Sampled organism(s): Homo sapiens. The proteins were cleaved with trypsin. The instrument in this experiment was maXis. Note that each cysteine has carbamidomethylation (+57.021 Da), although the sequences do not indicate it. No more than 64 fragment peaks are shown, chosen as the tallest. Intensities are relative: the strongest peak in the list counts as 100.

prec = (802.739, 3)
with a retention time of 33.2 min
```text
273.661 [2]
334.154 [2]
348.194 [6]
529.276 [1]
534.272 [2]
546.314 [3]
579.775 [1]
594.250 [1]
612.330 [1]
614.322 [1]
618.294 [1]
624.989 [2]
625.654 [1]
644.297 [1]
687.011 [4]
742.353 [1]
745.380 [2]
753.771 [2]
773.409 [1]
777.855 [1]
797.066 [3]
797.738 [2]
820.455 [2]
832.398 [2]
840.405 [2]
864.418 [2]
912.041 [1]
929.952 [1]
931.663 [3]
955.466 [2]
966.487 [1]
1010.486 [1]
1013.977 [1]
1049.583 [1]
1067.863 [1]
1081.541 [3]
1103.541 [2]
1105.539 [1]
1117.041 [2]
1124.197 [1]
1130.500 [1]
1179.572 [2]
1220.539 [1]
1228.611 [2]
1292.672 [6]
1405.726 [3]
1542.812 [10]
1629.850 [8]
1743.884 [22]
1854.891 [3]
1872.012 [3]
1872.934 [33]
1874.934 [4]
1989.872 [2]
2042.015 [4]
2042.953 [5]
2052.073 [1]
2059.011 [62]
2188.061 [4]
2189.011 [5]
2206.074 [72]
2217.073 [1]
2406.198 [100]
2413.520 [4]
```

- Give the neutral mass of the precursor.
  2405.195 Da, which is the difference m/z − 1.00728 multiplied by 3.

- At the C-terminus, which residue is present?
  Arginine (R).

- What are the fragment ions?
  m/z 546.314: y4
m/z 273.661: y4++
m/z 966.487: y8
m/z 1179.572: y10 +VN
m/z 1292.672: y11 +L
m/z 1542.812: y13 +HL
m/z 1629.850: y14 +S
m/z 1743.884: y15 +N
m/z 1872.934: y16 +E
m/z 2059.011: y17 +W
m/z 687.011: y17+++
m/z 2206.074: y18 +F
m/z 1103.541: y18++
m/z 348.194: b3 +SLF
m/z 534.272: b4 +W
m/z 614.322: b10++
m/z 529.276: y4-NH3
m/z 1854.891: y16-H2O
m/z 2042.015: y17-NH3
m/z 2188.061: y18-H2O
m/z 2189.011: y18-NH3
m/z 864.418: b15-H2O++
m/z 797.066: precursor-NH3+++
m/z 2406.198: precursor
m/z 334.154: internal FW

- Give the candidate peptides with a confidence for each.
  {"SLFWENSHLLVNSFADNTRR": "99%"}